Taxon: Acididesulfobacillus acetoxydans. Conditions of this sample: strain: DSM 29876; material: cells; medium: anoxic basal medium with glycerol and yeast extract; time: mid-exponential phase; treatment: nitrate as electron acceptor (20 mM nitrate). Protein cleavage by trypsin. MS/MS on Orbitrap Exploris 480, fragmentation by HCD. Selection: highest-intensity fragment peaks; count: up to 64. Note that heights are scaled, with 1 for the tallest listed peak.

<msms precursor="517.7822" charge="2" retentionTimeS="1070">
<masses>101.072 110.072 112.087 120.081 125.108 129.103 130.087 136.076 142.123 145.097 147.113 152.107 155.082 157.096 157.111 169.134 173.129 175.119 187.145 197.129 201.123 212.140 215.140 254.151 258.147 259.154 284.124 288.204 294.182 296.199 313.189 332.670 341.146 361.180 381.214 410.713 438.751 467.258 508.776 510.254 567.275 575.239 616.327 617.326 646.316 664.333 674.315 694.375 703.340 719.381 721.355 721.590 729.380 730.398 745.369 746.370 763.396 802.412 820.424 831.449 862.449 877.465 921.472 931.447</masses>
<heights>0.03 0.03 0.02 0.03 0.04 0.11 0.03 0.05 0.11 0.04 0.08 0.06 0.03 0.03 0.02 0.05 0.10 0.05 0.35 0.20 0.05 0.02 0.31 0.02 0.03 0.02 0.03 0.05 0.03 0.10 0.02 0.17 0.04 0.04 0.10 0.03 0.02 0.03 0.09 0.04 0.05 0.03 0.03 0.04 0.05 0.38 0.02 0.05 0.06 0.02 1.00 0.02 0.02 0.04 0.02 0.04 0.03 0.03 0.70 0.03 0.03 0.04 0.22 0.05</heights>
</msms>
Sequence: LTVGPGESFK (confidence 99%)
Mods: none
Chemical formula: C47H75N11O15
Precursor mass error: +5.2 ppm
Intensity explained: 80%
Taxon: Acididesulfobacillus acetoxydans
Residues whose order the peaks leave open: none
Peak identities:
* 147.113 = y1
* 294.182 = y2
* 381.214 = y3
* 510.254 = y4
* 567.275 = y5
* 664.333 = y6
* 332.670 = y6 2+
* 721.355 = y7
* 361.180 = y7 2+
* 820.424 = y8
* 410.713 = y8 2+
* 921.472 = y9
* 215.140 = b2
* 129.103 = y1-H2O
* 130.087 = y1-NH3
* 646.316 = y6-H2O
* 703.340 = y7-H2O
* 802.412 = y8-H2O
* 197.129 = b2-H2O
* 296.199 = b3-H2O
* 187.145 = a2
* 508.776 = precursor-H2O 2+
* 155.082 = internal GP
* 157.096 = internal VG
* 173.129 = internal TV-CO
* 201.123 = internal TV
* 254.151 = internal VGP
* 258.147 = internal TVG
* 284.124 = internal PGE
* 341.146 = internal GPGE
* 120.081 = imm F